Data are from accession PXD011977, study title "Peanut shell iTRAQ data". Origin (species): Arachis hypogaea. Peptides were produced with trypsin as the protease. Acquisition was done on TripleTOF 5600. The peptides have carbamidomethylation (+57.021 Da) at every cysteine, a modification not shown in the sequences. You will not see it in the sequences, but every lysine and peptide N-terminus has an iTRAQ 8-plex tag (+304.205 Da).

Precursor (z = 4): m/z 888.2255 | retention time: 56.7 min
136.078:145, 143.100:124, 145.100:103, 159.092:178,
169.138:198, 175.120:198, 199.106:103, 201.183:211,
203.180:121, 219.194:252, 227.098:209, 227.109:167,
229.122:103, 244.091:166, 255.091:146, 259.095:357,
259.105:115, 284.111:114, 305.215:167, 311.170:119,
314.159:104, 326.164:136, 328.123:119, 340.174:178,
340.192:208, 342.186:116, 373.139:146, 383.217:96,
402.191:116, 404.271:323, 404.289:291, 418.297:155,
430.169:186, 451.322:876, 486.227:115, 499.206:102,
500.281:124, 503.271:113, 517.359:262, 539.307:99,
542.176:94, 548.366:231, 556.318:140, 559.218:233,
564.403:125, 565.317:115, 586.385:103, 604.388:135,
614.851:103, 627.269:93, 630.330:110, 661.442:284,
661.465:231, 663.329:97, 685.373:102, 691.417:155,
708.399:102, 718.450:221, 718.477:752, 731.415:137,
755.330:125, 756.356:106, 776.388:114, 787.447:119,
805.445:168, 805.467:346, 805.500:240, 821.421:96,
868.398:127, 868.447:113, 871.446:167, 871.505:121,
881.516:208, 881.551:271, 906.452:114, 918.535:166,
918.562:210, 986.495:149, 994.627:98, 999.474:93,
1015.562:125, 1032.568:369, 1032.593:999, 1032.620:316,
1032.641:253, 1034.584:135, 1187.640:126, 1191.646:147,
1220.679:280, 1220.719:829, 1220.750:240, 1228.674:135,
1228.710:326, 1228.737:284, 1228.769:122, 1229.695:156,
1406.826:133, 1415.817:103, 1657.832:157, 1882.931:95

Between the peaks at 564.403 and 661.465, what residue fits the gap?
Taking the difference yields 97.062, in agreement with proline (P), residue mass 97.053.

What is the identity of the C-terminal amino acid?
Residue: lysine (K).

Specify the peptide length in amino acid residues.
The peptide has 26 residues.

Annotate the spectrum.
b7 (1032.593), y1 (451.322), y8 (1220.719), y4 (718.477), b5 (805.467), b9 (1228.710), b1 (404.289), y5 (881.551), b2 (517.359), int WNEE (559.218), y3 (661.465), b6 (918.562), int PEI (340.192), int WNE (430.169), imm. W (159.092), cleaved tag (305.215), b12 (1657.832), b9 13C (1229.695), b4 (691.417), int NEE (373.139), imm. Y (136.078), b3 (604.388), y10 (1406.826), y2 (564.403), int PVWNEE (755.330), b7-NH3 (1015.562), int NPV (311.170), b5-H2O (787.447), int NEEI (486.227), b3-H2O (586.385), y6 (994.627), b14-NH3 (1882.931)

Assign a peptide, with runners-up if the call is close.
VISSNLNPVWNEEIMLSVPEIYGPIK
How sure: 99%

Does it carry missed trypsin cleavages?
None present.

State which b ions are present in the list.
b1, b2, b3, b4, b5, b6, b7, b9 and b12.

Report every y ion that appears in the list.
y1, y2, y3, y4, y5, y6, y8 and y10.